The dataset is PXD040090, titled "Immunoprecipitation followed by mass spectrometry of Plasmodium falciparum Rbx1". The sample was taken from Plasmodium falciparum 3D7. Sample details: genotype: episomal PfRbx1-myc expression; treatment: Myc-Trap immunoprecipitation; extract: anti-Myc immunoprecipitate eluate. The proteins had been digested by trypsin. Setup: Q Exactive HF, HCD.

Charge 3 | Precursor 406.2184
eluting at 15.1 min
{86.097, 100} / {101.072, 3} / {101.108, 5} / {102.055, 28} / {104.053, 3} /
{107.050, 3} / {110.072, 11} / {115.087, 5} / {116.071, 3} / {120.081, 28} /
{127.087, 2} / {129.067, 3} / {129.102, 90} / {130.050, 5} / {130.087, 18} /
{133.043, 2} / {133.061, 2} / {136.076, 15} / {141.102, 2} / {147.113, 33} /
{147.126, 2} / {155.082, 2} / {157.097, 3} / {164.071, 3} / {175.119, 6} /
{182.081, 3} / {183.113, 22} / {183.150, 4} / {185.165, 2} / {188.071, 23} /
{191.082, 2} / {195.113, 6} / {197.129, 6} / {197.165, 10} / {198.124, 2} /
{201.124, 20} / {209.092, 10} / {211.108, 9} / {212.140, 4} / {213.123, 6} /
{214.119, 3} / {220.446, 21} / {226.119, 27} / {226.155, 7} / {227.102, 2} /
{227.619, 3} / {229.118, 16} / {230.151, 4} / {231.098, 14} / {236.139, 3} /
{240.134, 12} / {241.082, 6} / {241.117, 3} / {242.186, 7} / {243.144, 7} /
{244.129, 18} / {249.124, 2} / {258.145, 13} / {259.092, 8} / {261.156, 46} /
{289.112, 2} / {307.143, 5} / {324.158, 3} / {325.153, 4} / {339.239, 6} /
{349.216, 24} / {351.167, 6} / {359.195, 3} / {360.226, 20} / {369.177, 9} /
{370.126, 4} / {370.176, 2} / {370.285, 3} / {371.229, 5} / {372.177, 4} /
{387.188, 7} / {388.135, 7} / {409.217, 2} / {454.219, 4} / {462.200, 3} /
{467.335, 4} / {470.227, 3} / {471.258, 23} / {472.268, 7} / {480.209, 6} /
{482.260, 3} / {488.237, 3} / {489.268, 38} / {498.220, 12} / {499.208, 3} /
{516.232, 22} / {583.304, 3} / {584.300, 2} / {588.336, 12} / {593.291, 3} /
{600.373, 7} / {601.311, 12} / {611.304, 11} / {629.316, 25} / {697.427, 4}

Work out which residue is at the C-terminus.
It is lysine (K).

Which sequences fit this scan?
KEEELVEVNK [99%]

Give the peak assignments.
  147.113 y1
  261.156 y2
  360.226 y3
  489.268 y4
  588.336 y5
  258.145 b2
  387.188 b3
  516.232 b4
  629.316 b5
  129.102 y1-H2O
  130.087 y1-NH3
  243.144 y2-H2O
  244.129 y2-NH3
  471.258 y4-H2O
  240.134 b2-H2O
  241.117 b2-NH3
  369.177 b3-H2O
  498.220 b4-H2O
  499.208 b4-NH3
  611.304 b5-H2O
  101.108 a1
  230.151 a2
  359.195 a3
  488.237 a4
  201.124 int VE-CO
  211.108 int VE-H2O
  214.119 int VN
  229.118 int VE
  231.098 int EE-CO
  241.082 int EE-H2O
  259.092 int EE
  370.126 int EEE-H2O
  372.177 int EEL
  388.135 int EEE
  86.097 immonium L/I
  102.055 immonium E